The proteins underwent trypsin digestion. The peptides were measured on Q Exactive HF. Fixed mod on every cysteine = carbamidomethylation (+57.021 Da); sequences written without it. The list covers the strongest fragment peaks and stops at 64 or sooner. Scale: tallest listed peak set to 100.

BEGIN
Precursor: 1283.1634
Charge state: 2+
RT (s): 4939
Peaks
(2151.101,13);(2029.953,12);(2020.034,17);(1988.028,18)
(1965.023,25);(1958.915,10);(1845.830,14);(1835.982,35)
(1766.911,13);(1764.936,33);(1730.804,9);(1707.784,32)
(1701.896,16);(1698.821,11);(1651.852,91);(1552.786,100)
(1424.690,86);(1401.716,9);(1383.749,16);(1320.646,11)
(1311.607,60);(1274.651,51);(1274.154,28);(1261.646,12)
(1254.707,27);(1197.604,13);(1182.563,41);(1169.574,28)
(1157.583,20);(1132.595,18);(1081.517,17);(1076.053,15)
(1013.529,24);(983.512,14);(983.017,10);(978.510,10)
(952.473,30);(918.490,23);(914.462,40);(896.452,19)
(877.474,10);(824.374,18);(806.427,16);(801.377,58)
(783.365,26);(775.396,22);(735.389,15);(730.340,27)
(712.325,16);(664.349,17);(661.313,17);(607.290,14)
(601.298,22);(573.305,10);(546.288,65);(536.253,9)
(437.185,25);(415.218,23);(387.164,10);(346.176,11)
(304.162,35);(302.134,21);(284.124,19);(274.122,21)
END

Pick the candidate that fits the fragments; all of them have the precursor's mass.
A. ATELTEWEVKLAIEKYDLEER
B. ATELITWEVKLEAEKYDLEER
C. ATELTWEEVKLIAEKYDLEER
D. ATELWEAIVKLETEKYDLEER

Answer D: ATELWEAIVKLETEKYDLEER.

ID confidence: confident
Labelled peaks:
- b3-H2O, 284.12
- b3, 302.13
- y2, 304.16
- internal WEA, 387.16
- b4, 415.22
- y4, 546.29
- a5, 573.31
- b5, 601.30
- y5, 661.31
- b6-H2O, 712.33
- b6, 730.34
- b7-H2O, 783.37
- b7, 801.38
- y6, 824.37
- b8-H2O, 896.45
- b8, 914.46
- y15++, 918.49
- y7, 952.47
- y16++, 983.02
- y16++ isotope, 983.51
- b9, 1013.53
- y17++, 1076.05
- y8, 1081.52
- y18++, 1132.60
- y9, 1182.56
- b11, 1254.71
- prec-H2O++, 1274.15
- prec-NH3++, 1274.65
- y10, 1311.61
- b12, 1383.75
- y11, 1424.69
- y12, 1552.79
- y13, 1651.85
- y14, 1764.94
- y15, 1835.98
- y16, 1965.02
- b17, 2020.03
- y17, 2151.10